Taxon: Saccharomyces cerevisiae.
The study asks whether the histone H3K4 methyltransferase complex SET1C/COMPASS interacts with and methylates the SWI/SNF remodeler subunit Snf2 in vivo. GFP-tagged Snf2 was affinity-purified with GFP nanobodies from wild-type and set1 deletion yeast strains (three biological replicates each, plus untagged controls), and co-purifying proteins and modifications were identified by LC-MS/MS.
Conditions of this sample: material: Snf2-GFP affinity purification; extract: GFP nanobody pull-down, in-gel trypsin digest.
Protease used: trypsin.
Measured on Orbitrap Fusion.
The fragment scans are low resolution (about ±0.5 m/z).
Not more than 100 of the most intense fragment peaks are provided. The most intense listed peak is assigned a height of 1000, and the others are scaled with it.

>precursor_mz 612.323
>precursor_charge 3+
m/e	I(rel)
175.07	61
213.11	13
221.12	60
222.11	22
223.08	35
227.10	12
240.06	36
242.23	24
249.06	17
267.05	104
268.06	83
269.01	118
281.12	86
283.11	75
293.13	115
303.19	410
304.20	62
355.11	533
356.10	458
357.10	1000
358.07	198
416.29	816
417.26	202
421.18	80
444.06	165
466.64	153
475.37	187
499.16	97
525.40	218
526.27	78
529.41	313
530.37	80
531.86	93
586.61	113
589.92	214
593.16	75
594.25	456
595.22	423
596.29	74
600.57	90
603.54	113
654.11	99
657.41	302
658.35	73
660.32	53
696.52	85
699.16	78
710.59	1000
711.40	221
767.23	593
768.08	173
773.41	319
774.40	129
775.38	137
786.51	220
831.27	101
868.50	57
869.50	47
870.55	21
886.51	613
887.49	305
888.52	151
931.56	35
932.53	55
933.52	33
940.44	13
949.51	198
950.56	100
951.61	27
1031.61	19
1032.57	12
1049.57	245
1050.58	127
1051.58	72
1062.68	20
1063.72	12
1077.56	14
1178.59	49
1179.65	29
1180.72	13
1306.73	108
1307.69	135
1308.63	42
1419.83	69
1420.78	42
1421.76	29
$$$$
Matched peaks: 175.07 -> y1, 303.19 -> y2, 416.29 -> y3, 417.26 -> y3 isotope, 444.06 -> b8^2+, 475.37 -> y7^2+, 525.40 -> b9^2+, 529.41 -> y4, 530.37 -> y4 isotope, 531.86 -> y8^2+, 589.92 -> b10^2+, 654.11 -> b11^2+, 657.41 -> y5, 658.35 -> y5 isotope, 660.32 -> b6, 696.52 -> y11^2+, 710.59 -> b12^2+, 767.23 -> b13^2+, 773.41 -> b7, 774.40 -> b7 isotope, 786.51 -> y6, 831.27 -> b14^2+ or y14-H2O^2+, 868.50 -> b8-H2O, 886.51 -> b8, 887.49 -> b8 isotope, 931.56 -> y7-H2O, 932.53 -> y7-NH3, 933.52 -> y7-NH3 isotope, 949.51 -> y7, 950.56 -> y7 isotope, 1049.57 -> b9, 1050.58 -> b9 isotope, 1062.68 -> y8, 1063.72 -> y8 isotope, 1178.59 -> b10, 1179.65 -> b10 isotope, 1306.73 -> b11, 1419.83 -> b12, 1420.78 -> b12 isotope
Peptide call: [Formyl]-KADTDTLLYEQIIQR - possible; else KADT[Formyl]DTLLYEQIIQR - unlikely; else K[Formyl]ADTDTLLYEQIIQR - unlikely
Species: Saccharomyces cerevisiae; Observed mass: 1833.947 Da